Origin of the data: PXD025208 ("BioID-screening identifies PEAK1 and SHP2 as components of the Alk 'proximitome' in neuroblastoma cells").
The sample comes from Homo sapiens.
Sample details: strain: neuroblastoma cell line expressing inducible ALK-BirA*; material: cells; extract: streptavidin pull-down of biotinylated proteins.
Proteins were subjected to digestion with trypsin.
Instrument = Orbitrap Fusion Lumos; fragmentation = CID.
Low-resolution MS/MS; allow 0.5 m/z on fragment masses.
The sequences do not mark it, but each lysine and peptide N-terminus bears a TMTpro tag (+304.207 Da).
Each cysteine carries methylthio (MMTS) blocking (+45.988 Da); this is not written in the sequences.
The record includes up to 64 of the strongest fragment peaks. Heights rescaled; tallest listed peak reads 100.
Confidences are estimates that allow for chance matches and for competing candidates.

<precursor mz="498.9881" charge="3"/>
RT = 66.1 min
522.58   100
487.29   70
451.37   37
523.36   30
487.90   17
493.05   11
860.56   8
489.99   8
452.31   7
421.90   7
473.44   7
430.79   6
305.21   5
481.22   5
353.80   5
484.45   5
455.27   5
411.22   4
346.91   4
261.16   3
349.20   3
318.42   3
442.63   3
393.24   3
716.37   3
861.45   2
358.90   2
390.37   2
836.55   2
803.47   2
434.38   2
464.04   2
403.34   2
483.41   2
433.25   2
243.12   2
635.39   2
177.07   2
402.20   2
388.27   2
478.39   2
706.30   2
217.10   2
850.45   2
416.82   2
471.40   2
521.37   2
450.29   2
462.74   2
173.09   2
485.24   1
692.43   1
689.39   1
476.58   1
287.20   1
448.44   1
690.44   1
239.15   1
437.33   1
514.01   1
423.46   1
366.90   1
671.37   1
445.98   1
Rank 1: QLGLSGIAK
P(correct): 99%
Competing matches: n/a
Theoretical neutral mass: 1493.9427 Da | Mass error: -0.1 ppm | From protein: Neurotrypsin (PRSS12, P56730) | Taxon: Homo sapiens | Order taken from the database: Q1-L4
Peak assignments:
m/z 318.42: y3(2+)
m/z 346.91: y4(2+)
m/z 358.90: b4(2+)
m/z 390.37: y5(2+)
m/z 430.79: b6(2+)
m/z 434.38: y1-NH3
m/z 451.37: y1
m/z 452.31: y1+i
m/z 487.29: b7(2+)
m/z 493.05: p-H2O(3+)
m/z 522.58: y2
m/z 716.37: b4
m/z 803.47: b5
m/z 860.56: b6
m/z 861.45: b6+i